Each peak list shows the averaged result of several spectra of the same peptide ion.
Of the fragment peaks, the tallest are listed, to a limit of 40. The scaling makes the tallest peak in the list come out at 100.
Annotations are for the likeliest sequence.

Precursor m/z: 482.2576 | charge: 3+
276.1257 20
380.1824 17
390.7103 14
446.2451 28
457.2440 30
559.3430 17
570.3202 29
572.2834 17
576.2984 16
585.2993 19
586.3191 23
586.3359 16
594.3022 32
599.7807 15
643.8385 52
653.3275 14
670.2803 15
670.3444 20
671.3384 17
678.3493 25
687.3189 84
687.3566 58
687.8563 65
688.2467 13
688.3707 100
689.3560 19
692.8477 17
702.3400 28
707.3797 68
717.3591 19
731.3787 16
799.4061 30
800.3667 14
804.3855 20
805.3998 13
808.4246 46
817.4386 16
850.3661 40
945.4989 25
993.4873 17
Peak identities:
- 457.2440: y3
- 570.3202: y4
- 707.3797: y5
- 808.4246: y6
- 945.4989: y7
- 594.3022: y9^2+
- 643.8385: y10^2+
- 687.3566: y11^2+
- 576.2984: b10^2+
- 585.2993: y9-H2O^2+
- 678.3493: y11-H2O^2+
- 380.1824: int. ELH
- 687.8563: y11^2+ iso1
ID: ASVELHTHIYFK, 99%
Modified residues: none
Molecular formula: C68H101N17O18
Calculated monoisotopic mass: 1443.7510 Da
Share of listed intensity explained: 42%

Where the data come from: Origin (species): Zea mays. How were the ions fragmented? By CID.